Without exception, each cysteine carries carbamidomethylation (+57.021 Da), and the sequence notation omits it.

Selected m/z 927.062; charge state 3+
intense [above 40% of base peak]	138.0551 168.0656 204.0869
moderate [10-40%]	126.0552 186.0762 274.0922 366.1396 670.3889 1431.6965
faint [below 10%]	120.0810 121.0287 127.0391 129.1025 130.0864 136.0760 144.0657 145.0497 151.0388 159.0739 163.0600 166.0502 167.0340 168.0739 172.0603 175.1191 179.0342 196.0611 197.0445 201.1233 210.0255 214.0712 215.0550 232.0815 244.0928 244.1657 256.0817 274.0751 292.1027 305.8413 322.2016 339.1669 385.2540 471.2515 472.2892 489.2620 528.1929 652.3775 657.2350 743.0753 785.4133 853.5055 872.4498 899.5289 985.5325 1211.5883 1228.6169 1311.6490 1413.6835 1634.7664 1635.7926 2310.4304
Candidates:
- EN[Glycan:HexNAc3Hex4NeuAc1]ISDPTSPLR at M+2 (probable)
Elemental formula: C110H181N19O63 | Calculated monoisotopic mass: 2776.1544 Da | Explained intensity: 80% | Bonds covered: 7 of 10 | Source protein: Immunoglobulin J chain (JCHAIN, P01591) | Neutral mass: 2778.164 Da (M+2 peak) | Stretches of unproven order: E1-N2, P6-T7, P9-L10
Assignments:
m/z 138.0551: HexNAc fragment oxonium
m/z 144.0657: HexNAc fragment oxonium
m/z 168.0656: HexNAc-2H2O oxonium
m/z 175.1191: y1
m/z 186.0762: HexNAc-H2O oxonium
m/z 201.1233: int(IS)
m/z 204.0869: HexNAc oxonium
m/z 244.0928: b2
m/z 274.0922: NeuAc-H2O oxonium
m/z 292.1027: NeuAc oxonium
m/z 339.1669: b3-H2O
m/z 366.1396: HexHexNAc oxonium
m/z 385.2540: y3
m/z 472.2892: y4
m/z 528.1929: Hex2HexNAc oxonium
m/z 652.3775: y6-H2O
m/z 657.2350: HexHexNAcNeuAc oxonium
m/z 670.3889: y6
m/z 785.4133: y7
m/z 872.4498: y8
m/z 985.5325: y9
m/z 1228.6169: Y0
m/z 1431.6965: Y1
m/z 1634.7664: Y2

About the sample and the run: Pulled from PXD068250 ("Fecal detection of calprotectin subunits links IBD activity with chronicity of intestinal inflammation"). Sample: Homo sapiens. Peptides were produced with trypsin as the protease. Acquisition details: instrument Orbitrap Eclipse, fragmentation HCD.